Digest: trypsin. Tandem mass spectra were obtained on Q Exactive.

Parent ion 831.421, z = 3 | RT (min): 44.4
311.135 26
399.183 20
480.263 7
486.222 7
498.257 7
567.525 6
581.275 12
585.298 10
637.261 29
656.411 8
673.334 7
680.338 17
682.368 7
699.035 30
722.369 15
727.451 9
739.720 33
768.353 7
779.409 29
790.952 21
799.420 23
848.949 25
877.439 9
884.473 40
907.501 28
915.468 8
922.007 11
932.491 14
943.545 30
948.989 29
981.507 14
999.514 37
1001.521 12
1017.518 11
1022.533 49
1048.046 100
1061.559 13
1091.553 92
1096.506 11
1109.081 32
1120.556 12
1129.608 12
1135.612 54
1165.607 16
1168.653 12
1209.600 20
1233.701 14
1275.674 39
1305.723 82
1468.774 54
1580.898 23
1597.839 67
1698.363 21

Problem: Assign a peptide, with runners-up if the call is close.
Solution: YFSPTEAVEYGIIDKVVYNER - 0.99

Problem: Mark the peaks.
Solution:
311.135 → b2
498.257 → int(PTEAV)
581.275 → y4
680.338 → y5
699.035 → y18^3+
779.409 → y6
799.420 → y13^2+
848.949 → y14^2+
884.473 → y15^2+
907.501 → y7
948.989 → y16^2+
999.514 → y17^2+
1022.533 → y8
1048.046 → y18^2+
1091.553 → y19^2+
1135.612 → y9
1305.723 → y11
1468.774 → y12
1597.839 → y13